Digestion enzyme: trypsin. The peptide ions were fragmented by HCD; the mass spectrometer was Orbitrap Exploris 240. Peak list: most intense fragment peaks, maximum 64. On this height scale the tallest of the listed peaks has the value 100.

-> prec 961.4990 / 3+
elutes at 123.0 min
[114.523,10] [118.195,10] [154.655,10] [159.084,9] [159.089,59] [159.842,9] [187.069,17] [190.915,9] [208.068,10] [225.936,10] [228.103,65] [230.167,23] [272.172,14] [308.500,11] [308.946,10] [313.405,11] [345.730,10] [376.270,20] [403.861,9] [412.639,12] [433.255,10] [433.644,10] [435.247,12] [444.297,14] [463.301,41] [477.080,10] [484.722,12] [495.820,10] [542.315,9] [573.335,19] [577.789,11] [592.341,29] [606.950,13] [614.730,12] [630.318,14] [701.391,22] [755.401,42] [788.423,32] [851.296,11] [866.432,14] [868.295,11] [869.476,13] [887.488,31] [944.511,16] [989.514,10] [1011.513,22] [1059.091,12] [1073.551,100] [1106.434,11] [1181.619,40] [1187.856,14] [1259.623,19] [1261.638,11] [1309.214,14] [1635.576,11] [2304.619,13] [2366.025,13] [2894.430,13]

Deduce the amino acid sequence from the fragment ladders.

The neutral mass calculated from the precursor m/z 961.4990 and charge 3+ is 2881.475 Da.

With water plus a proton (19.018) as the starting point, the y ladder from the C-terminus reads:
y1 376.270: +357.252 = K(+229.16)
y2 463.301: +87.031 = S
y3 592.341: +129.040 = E
y4 755.401: +163.060 = Y
y6 1011.513: +256.112 = a gap consistent with Q + Q
y8 1181.619: +170.106 = perhaps A + V, or G + L/I (order unknown)
From the last y ion to the whole peptide (MH+): 1700.86 = residues not identified by this step

Beginning at a proton (1.007), read the b ions from the N-terminus:
b2 444.297: +443.290 = perhaps L/I + T, after taking off the terminal +229.16 (order unknown)
b3 573.335: +129.038 = E
b4 701.391: +128.056 = Q
b5 788.423: +87.032 = S
b6 887.488: +99.065 = V
b7 944.511: +57.023 = G
b8 1073.551: +129.040 = E
b9 1259.623: +186.072 = W

From b 1259.623, y 1181.619 and the neutral mass: 442.25 = residues not identified by this step

From these steps alone: [443.290]EQSVGEW[442.25][170.106][256.112]YESK(tmt).

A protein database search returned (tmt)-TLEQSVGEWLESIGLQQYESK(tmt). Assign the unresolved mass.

443.290: (tmt)-TL, 443.295 by calculation
442.25: LESI, 442.243 by calculation
170.106: GL, 170.106 by calculation
256.112: QQ, 256.117 by calculation
Peptide mass: 2881.511 Da (calculated).

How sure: 0.99
Interpreted peaks:
y1	376.270
y2	463.301
y3	592.341
y4	755.401
y6	1011.513
y8	1181.619
b2	444.297
b3	573.335
b4	701.391
b5	788.423
b6	887.488
b7	944.511
b8	1073.551
b9	1259.623
y5-17	866.432
b6-18	869.476
GE internal	187.069
imm(W)	159.089
intact tag	230.167